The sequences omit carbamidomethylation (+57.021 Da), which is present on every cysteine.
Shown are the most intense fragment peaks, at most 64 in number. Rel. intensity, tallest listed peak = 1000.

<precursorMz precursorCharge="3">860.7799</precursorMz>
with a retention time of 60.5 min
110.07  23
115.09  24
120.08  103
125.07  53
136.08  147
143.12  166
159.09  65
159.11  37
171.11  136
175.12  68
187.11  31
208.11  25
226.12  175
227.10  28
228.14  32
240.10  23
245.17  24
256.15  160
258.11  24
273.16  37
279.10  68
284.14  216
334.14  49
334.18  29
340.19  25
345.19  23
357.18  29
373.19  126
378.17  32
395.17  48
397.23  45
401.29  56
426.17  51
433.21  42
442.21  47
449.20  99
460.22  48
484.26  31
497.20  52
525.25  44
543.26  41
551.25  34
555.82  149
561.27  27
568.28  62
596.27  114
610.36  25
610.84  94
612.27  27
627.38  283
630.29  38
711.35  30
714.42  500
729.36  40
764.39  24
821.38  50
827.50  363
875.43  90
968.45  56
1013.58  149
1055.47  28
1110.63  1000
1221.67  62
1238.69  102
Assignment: AVYDFPQFSTSVQPWLSPELLR
Estimated confidence: 99%
Molecular formula: C122H178N28O34 | Calculated monoisotopic mass: 2579.3060 Da | Error: +4.6 ppm | Protein match: STE20-related kinase adapter protein beta (STRADB, Q9C0K7) | Location: 218-239 | Taxon: Homo sapiens | Observed mass: 2579.318 Da | Stretches of unproven order: A1-V2, P6-Q7, S9-V12, P18-E19
Peaks accounted for: 120.08 [immonium F], 136.08 [immonium Y], 143.12 [a2], 159.09 [immonium W], 159.11 [internal SV-CO], 171.11 [b2], 175.12 [y1], 187.11 [internal SV], 226.12 [internal PQ], 227.10 [internal PE], 228.14 [internal VQ], 256.15 [internal PW-CO], 279.10 [internal YD], 284.14 [internal PW], 334.18 [b3], 340.19 [internal PEL], 373.19 [internal FPQ], 378.17 [internal VYD], 397.23 [internal PWL], 401.29 [y3], 426.17 [internal YDF], 449.20 [b4], 460.22 [internal PQFS], 484.26 [internal PWLS], 555.82 [y9^2], 561.27 [internal PQFST], 568.28 [a5], 596.27 [b5], 610.84 [y10-H2O^2], 627.38 [y5], 714.42 [y6], 821.38 [b7], 827.50 [y7], 968.45 [b8], 1013.58 [y8], 1110.63 [y9], 1221.67 [y10-NH3], 1238.69 [y10]

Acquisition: The sample comes from Homo sapiens. Enzymatic digestion was performed using trypsin. The experiment used HCD for fragmentation.